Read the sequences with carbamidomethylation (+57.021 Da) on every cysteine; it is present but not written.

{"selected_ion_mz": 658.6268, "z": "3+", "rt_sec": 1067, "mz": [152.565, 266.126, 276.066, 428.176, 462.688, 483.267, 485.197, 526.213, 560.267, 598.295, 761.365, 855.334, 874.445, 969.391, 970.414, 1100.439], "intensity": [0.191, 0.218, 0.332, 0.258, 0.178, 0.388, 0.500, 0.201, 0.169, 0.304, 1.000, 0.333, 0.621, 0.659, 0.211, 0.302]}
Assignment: CDIHQSNNMLYDHQAK
Confidence: near certain
Mods: only the fixed ones
Formula: C81H124N26O28S2
Intensity explained: 90%
Precursor neutral mass: 1972.859 Da
Ions assigned: y4 (483.267), y5 (598.295), y6 (761.365), y7 (874.445), y9²⁺ (560.267), b2 (276.066), b4 (526.213), b7 (855.334), b7²⁺ (428.176), b8 (969.391), b8²⁺ (485.197), b9 (1100.439), internal HQ (266.126)

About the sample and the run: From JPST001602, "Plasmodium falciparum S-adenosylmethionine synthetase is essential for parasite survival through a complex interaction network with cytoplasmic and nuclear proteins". The peptides result from digestion with trypsin. Note that fragmentation was by HCD.